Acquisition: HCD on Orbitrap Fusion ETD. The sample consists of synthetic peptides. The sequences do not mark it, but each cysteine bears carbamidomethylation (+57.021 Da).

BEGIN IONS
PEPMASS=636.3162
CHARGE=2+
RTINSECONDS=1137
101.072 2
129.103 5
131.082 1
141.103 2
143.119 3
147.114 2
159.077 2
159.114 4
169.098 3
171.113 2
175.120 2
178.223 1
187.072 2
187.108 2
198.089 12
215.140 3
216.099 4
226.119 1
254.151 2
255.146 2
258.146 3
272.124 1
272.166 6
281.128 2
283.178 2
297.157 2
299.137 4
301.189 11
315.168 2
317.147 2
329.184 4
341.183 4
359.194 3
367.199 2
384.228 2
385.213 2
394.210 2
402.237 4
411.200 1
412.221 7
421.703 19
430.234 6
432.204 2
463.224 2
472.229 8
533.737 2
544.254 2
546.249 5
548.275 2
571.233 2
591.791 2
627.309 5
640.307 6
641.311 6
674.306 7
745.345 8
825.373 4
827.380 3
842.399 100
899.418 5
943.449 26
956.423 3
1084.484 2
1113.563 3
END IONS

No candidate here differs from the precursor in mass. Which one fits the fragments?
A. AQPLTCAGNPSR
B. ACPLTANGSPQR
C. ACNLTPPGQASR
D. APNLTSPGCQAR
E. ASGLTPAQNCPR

E.

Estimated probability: 0.99
Peak assignments: 175.120 is y1, 432.204 is y3, 546.249 is y4, 674.306 is y5, 745.345 is y6, 842.399 is y7, 421.703 is y7++, 943.449 is y8, 472.229 is y8++, 1113.563 is y10, 159.077 is b2, 216.099 is b3, 329.184 is b4, 430.234 is b5, 255.146 is y2-NH3, 825.373 is y7-NH3, 463.224 is y8-H2O++, 548.275 is y10-H2O++, 591.791 is y11-H2O++, 198.089 is b3-H2O, 412.221 is b5-H2O, 131.082 is a2, 301.189 is a4, 402.237 is a5, 627.309 is parent-H2O++, 141.103 is int(PA-CO), 143.119 is int(GL-CO), 169.098 is int(PA), 171.113 is int(GL), 215.140 is int(LT), 254.151 is int(GLT-H2O), 258.146 is int(SGL), 272.166 is int(GLT), 297.157 is int(PAQ), 359.194 is int(SGLT), 411.200 is int(PAQN), 571.233 is int(PAQNC), 101.072 is imm. Q